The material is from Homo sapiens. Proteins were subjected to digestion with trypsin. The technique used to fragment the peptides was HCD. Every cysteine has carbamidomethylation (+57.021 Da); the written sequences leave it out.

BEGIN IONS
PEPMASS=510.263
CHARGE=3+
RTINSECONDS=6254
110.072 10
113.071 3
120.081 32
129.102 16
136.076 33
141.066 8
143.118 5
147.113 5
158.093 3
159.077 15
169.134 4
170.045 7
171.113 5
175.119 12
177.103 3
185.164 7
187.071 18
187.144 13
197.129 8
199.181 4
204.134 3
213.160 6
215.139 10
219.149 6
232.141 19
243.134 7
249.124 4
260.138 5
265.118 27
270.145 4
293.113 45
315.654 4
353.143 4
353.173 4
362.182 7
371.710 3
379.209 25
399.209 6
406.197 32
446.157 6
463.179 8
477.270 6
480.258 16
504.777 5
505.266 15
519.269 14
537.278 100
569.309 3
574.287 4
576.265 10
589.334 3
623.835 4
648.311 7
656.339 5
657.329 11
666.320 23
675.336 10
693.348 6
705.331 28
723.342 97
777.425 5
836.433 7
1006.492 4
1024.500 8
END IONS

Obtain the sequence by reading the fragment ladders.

Precursor: m/z 510.263; charge: 3+; neutral mass: 1527.767 Da.

y-ion ladder, read starting at the C-terminus, from H2O plus a proton (19.018):
y1 175.119: +156.101 = R
y2 232.141: +57.022 = G
y3 379.209: +147.068 = F
y4 480.258: +101.049 = T
y5 537.278: +57.020 = G
y6 666.320: +129.042 = E
y7 723.342: +57.022 = G
y8 836.433: +113.091 = L/I
y10 1024.500: +188.067 = a gap consistent with G + M, or S + T
From: last y ion; to: whole peptide (MH+); difference: 504.27 = a stretch that the mass alone does not identify

b ladder, read from the N-terminal end, beginning with a proton (1.007):
b2 293.113: +292.106 = a gap consistent with E + Y
b3 406.197: +113.084 = L/I
b4 505.266: +99.069 = V
b6 693.348: +188.082 = a gap consistent with S + T

Sequence with mass gaps: [gap 292.106]LV[gap 188.082]LGEGTFGR. L = Leu or Ile.

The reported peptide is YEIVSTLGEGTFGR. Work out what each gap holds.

292.106 Da is YE, whose residues add up to 292.106.
188.082 Da is ST, whose residues add up to 188.080.
Calculated mass 1527.757 Da; observed 1527.767 Da.

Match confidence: 0.99
Peak identities: y1 175.119, y2 232.141, y3 379.209, y4 480.258, y5 537.278, y6 666.320, y7 723.342, y8 836.433, y10 1024.500, b2 293.113, b3 406.197, b4 505.266, b6 693.348, y1-NH3 158.093, y5-H2O 519.269, y5-H2O++ 260.138, y6-H2O 648.311, y7-H2O 705.331, y7-H2O++ 353.173, y10-H2O 1006.492, b5-H2O 574.287, b6-H2O 675.336, a2 265.118, a4 477.270, int. GT-H2O 141.066, int. LG-CO 143.118, int. GT 159.077, int. LG 171.113, int. IV-CO 185.164, int. GE 187.071, int. TL-CO 187.144, int. TL-H2O 197.129, int. IV 213.160, int. TL 215.139, int. EI 243.134, int. TF 249.124, Imm-F 120.081, Imm-Y 136.076